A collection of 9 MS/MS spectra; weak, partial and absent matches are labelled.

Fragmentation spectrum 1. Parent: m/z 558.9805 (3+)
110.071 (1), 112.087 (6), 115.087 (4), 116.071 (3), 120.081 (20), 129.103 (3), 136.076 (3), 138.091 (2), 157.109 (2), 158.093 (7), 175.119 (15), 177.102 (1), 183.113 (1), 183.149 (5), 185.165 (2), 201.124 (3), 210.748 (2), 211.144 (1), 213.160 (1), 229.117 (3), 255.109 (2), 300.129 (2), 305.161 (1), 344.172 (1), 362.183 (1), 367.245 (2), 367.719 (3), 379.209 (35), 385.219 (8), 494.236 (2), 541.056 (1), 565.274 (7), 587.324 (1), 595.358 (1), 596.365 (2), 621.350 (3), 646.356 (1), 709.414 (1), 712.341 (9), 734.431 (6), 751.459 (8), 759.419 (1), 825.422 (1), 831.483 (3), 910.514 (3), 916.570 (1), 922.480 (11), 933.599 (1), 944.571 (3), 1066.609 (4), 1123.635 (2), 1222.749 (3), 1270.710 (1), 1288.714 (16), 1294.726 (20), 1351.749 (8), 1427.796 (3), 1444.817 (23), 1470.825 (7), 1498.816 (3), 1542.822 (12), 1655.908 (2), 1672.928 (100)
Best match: no confident match
Measured neutral mass: 1673.920 Da

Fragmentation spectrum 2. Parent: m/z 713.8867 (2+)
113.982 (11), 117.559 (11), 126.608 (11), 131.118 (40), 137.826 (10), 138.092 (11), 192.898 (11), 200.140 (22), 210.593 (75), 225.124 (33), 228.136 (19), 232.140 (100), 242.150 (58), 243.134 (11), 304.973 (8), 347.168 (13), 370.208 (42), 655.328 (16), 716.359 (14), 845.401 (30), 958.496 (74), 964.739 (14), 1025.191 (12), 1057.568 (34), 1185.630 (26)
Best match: LQQVIEAAVQN[+0.9840]GR (confident)
Calculated mass: 1425.7576 Da
Explained intensity: 67%
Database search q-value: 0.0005
Measured neutral mass: 1425.759 Da
Assigned peaks:
m/z 232.140: y2
m/z 347.168: y3
m/z 716.359: y7
m/z 845.401: y8
m/z 958.496: y9
m/z 1057.568: y10
m/z 1185.630: y11
m/z 242.150: b2
m/z 370.208: b3
m/z 225.124: b2-NH3
m/z 200.140: internal QV-CO
m/z 228.136: internal QV
m/z 243.134: internal IE

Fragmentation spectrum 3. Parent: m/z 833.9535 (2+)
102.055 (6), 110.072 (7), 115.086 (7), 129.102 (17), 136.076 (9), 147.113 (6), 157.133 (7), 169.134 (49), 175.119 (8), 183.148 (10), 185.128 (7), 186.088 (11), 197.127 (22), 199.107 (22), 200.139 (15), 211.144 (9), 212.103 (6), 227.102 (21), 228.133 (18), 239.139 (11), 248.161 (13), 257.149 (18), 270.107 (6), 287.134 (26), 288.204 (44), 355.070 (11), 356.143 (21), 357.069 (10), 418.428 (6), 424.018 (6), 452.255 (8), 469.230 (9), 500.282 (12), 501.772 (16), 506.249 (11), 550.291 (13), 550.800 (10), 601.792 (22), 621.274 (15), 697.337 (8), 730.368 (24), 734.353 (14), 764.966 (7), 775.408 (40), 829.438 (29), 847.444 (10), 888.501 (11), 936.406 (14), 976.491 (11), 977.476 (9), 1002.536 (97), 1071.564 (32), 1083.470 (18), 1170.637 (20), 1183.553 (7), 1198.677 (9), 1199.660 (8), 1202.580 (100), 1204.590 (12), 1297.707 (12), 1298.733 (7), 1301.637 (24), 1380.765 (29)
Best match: QGTPLVEIVSE[+14.0157]PDIR (probable)
Calculated mass: 1665.8938 Da
Explained intensity: 25%
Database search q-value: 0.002
Measured neutral mass: 1665.892 Da
Assigned peaks:
m/z 175.119: y1
m/z 288.204: y2
m/z 500.282: y4
m/z 730.368: y6
m/z 829.438: y7
m/z 1071.564: y9
m/z 1170.637: y10
m/z 1380.765: y12
m/z 186.088: b2
m/z 287.134: b3
m/z 270.107: b3-NH3
m/z 356.143: internal E[+14.0157]PD
m/z 469.230: internal E[+14.0157]PDI
m/z 102.055: immonium E

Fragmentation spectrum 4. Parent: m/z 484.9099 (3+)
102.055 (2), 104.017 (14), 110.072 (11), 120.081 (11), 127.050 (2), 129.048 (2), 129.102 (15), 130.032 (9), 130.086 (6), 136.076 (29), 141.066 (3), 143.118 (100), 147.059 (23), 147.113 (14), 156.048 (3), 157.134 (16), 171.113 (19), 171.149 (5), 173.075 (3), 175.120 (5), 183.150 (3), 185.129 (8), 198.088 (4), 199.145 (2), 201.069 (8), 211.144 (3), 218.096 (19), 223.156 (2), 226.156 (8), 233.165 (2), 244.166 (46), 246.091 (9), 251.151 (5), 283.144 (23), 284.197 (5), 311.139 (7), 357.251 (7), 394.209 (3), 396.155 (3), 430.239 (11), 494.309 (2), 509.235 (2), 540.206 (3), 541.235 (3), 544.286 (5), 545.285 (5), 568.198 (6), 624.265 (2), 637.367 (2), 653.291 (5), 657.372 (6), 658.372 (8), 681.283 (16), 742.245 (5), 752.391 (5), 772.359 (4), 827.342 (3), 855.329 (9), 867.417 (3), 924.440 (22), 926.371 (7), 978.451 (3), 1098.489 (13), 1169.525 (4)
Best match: GIIAC[+71.0371]GDDE[+14.0157]HLPK (possible)
Measured neutral mass: 1451.708 Da
Assigned peaks:
m/z 147.113: y1
m/z 244.166: y2
m/z 357.251: y3
m/z 494.309: y4
m/z 637.367: y5
m/z 752.391: y6
m/z 867.417: y7
m/z 924.440: y8
m/z 1098.489: y9
m/z 1169.525: y10
m/z 171.113: b2
m/z 284.197: b3
m/z 129.102: y1-H2O
m/z 130.086: y1-NH3
m/z 226.156: y2-H2O
m/z 541.235: y9-NH3^2
m/z 143.118: a2
m/z 157.134: internal IA-CO
m/z 183.150: internal LP-CO
m/z 185.129: internal IA
m/z 211.144: internal LP
m/z 218.096: internal AC[+71.0371]-CO
m/z 223.156: internal HL-CO
m/z 246.091: internal AC[+71.0371]
m/z 251.151: internal HL
m/z 394.209: internal E[+14.0157]HL
m/z 509.235: internal DE[+14.0157]HL
m/z 110.072: immonium H

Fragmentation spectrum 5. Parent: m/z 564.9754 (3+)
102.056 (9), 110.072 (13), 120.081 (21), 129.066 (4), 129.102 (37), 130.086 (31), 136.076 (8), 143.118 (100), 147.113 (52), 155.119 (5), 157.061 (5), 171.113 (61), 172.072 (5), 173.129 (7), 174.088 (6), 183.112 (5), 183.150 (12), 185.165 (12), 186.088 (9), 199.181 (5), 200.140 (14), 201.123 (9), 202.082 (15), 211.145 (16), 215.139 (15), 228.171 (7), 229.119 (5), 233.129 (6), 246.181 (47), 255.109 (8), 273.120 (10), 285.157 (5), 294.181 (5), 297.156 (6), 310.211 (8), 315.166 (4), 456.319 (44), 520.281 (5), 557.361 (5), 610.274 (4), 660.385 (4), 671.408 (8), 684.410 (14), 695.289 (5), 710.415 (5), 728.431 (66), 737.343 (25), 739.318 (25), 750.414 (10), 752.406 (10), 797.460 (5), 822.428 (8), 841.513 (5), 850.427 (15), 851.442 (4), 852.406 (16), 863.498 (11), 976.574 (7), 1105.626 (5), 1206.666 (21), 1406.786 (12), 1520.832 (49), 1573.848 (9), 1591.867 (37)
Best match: VANSITELIGNTPIVK, carrying an aluminium ion in place of three protons (+23.958 Da) at an undetermined site (probable)
Measured neutral mass: 1691.904 Da
Assigned peaks:
m/z 147.113: y1
m/z 246.181: y2
m/z 456.319: y4
m/z 557.361: y5
m/z 671.408: y6
m/z 728.431: y7
m/z 841.513: y8
m/z 171.113: b2
m/z 285.157: b3
m/z 739.318: b7
m/z 852.406: b8
m/z 129.102: y1-H2O
m/z 130.086: y1-NH3
m/z 228.171: y2-H2O
m/z 710.415: y7-H2O
m/z 143.118: a2
m/z 172.072: internal GN
m/z 173.129: internal SI-CO
m/z 174.088: internal NS-CO
m/z 183.112: internal SI-H2O
m/z 183.150: internal PI-CO
m/z 186.088: internal AN
m/z 201.123: internal SI
m/z 202.082: internal NS
m/z 211.145: internal PI
m/z 215.139: internal IT
m/z 255.109: internal ANS-H2O
m/z 273.120: internal ANS
m/z 297.156: internal NSI-H2O
m/z 310.211: internal PIV
m/z 315.166: internal NSI

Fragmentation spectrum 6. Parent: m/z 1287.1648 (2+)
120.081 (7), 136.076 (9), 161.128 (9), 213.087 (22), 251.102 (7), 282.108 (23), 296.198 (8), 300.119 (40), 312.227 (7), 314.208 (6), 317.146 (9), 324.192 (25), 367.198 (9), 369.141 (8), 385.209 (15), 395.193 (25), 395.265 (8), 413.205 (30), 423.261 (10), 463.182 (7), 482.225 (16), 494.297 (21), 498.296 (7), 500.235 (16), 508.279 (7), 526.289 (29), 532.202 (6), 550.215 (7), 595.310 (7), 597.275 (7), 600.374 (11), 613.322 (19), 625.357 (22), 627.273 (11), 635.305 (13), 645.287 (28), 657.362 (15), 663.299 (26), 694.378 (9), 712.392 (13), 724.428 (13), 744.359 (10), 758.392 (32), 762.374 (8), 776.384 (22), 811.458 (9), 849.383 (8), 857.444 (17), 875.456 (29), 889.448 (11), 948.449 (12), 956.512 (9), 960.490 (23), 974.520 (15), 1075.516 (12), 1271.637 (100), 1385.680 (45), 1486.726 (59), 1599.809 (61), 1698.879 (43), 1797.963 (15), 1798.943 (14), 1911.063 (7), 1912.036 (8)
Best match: unidentified
Measured neutral mass: 2572.315 Da

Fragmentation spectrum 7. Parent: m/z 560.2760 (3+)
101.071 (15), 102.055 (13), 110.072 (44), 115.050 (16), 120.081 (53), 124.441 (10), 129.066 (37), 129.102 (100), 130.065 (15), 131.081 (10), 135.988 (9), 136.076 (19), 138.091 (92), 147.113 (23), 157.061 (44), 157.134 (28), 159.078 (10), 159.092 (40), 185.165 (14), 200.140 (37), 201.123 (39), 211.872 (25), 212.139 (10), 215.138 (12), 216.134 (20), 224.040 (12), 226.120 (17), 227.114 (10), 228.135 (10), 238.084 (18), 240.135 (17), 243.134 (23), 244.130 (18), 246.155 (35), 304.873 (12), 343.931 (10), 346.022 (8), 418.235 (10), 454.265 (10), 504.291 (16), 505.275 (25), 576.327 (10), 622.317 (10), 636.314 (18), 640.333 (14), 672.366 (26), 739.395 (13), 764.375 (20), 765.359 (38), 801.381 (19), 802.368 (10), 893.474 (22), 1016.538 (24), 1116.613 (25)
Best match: DKLEEWIEMSN[+0.9840]RK (probable)
Calculated mass: 1677.8032 Da
Explained intensity: 28%
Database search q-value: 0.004
Measured neutral mass: 1677.806 Da
Assigned peaks:
m/z 147.113: y1
m/z 418.235: y3
m/z 505.275: y4
m/z 636.314: y5
m/z 765.359: y6
m/z 244.130: b2
m/z 801.381: b6
m/z 129.102: y1-H2O
m/z 226.120: b2-H2O
m/z 216.134: a2
m/z 102.055: immonium E
m/z 159.092: immonium W

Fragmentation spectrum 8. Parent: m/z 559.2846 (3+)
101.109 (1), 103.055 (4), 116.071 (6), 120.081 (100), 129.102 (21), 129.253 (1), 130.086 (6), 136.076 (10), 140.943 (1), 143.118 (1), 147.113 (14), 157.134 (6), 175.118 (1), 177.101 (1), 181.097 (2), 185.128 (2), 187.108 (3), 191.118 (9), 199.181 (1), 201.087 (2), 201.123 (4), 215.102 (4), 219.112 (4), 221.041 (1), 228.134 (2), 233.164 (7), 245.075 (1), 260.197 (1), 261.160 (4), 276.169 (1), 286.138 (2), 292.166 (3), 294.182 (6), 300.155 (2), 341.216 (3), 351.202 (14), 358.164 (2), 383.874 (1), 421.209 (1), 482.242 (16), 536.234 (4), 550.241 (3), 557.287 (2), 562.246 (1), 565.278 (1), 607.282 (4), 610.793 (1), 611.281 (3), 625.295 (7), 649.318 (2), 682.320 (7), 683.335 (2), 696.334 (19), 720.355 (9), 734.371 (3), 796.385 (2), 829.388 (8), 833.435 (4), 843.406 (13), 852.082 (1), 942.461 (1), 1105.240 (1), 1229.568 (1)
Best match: YKEDIALFAE[+14.0157]MGFK (probable)
Calculated mass: 1674.8327 Da
Explained intensity: 79%
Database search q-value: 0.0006
Measured neutral mass: 1674.832 Da
Assigned peaks:
m/z 147.113: y1
m/z 294.182: y2
m/z 351.202: y3
m/z 482.242: y4
m/z 625.295: y5
m/z 696.334: y6
m/z 843.406: y7
m/z 292.166: b2
m/z 421.209: b3
m/z 536.234: b4
m/z 649.318: b5
m/z 720.355: b6
m/z 833.435: b7
m/z 129.102: y1-H2O
m/z 130.086: y1-NH3
m/z 276.169: y2-H2O
m/z 157.134: internal IA-CO
m/z 185.128: internal IA
m/z 187.108: internal AE[+14.0157]-CO
m/z 191.118: internal FA-CO
m/z 215.102: internal AE[+14.0157]
m/z 219.112: internal FA
m/z 233.164: internal LF-CO
m/z 245.075: internal ED
m/z 261.160: internal LF
m/z 300.155: internal DIA
m/z 101.109: immonium K
m/z 120.081: immonium F
m/z 136.076: immonium Y

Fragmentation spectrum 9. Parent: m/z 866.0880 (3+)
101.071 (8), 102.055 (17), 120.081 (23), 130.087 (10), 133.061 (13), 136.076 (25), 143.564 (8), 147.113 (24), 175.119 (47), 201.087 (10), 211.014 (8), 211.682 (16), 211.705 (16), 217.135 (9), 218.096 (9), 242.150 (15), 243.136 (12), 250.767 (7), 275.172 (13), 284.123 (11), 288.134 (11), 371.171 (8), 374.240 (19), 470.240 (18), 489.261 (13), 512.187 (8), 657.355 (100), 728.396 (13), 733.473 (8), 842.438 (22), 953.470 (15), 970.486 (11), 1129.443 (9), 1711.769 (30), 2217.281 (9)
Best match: C[+71.0371]AFTVM[+15.9949]TDSLLDQLQNAPADVQK with an M+1 precursor (probable)
Measured neutral mass: 2595.242 Da (M+1 peak)
Assigned peaks:
m/z 147.113: y1
m/z 275.172: y2
m/z 374.240: y3
m/z 657.355: y6
m/z 728.396: y7
m/z 842.438: y8
m/z 130.087: y1-NH3
m/z 953.470: y9-NH3
m/z 218.096: a2
m/z 242.150: internal QL
m/z 284.123: internal PAD
m/z 101.071: immonium Q
m/z 120.081: immonium F

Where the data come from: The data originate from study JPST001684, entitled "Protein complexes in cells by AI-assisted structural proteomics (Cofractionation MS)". Sample origin: Bacillus subtilis subsp. subtilis str. 168. The enzyme used for digestion was trypsin. MS used: Q Exactive.